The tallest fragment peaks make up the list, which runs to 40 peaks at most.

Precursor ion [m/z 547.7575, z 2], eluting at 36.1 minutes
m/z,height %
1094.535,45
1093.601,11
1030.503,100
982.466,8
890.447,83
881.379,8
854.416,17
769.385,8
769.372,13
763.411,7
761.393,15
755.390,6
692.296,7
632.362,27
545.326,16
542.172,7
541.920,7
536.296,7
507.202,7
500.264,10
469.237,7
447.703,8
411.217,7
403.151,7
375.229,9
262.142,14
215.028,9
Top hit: GM(+15.99)EESGLIDK - very strong
Molecular formula: C44H75N11O19S
Monoisotopic mass: 1093.4961 Da
Mass error: +3.9 ppm
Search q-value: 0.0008
Protein match: Internal (Core) protein (A0A6M4B765)
Position in protein: 339-348
Residues whose order the peaks leave open: G1-M2, G6-L7, D9-K10
Fragment annotation: 262.142 y2, 375.229 y3, 545.326 y5, 632.362 y6, 761.393 y7, 769.372 b8-CH4SO, 890.447 y8

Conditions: Proteins were proteolysed with trypsin. The data come from timsTOF HT.